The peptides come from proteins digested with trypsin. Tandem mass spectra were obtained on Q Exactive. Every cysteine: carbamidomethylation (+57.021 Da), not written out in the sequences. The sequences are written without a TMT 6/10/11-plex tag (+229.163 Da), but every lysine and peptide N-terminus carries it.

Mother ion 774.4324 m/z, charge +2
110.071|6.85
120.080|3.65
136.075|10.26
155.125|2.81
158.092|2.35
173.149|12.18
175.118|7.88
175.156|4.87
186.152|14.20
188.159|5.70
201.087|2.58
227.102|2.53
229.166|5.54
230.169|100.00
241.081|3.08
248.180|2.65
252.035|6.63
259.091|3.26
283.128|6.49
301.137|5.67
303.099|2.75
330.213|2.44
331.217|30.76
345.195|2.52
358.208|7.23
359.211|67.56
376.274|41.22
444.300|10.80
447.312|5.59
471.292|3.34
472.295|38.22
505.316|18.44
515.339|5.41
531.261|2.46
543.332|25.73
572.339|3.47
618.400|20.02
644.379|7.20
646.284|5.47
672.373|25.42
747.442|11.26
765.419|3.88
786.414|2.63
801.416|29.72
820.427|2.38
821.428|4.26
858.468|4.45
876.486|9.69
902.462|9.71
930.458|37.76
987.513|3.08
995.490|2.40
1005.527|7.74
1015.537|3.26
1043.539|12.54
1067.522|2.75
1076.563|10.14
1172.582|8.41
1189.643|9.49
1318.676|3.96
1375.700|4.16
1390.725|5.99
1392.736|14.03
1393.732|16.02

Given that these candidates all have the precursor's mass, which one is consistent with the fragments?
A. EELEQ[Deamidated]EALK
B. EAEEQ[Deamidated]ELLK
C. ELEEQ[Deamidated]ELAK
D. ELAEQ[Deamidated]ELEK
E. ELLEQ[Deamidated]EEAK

The answer is ELAEQ[Deamidated]ELEK, option D. The number of matched b and y ions is 4 for A, 4 for B, 7 for C, 16 for D and 7 for E.

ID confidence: 0.99
Interpreted peaks:
m/z 376.274: y1
m/z 505.316: y2
m/z 618.400: y3
m/z 747.442: y4
m/z 876.486: y5
m/z 1005.527: y6
m/z 1076.563: y7
m/z 1189.643: y8
m/z 359.211: b1
m/z 472.295: b2
m/z 543.332: b3
m/z 672.373: b4
m/z 801.416: b5
m/z 930.458: b6
m/z 1043.539: b7
m/z 1172.582: b8
m/z 858.468: y5-H2O
m/z 987.513: y6-H2O
m/z 331.217: a1
m/z 444.300: a2
m/z 515.339: a3
m/z 644.379: a4
m/z 902.462: a6
m/z 765.419: prec-H2O(2+)
m/z 201.087: int(AE)
m/z 241.081: int(EQ[Deamidated]-H2O)
m/z 259.091: int(EQ[Deamidated])
m/z 230.169: intact tag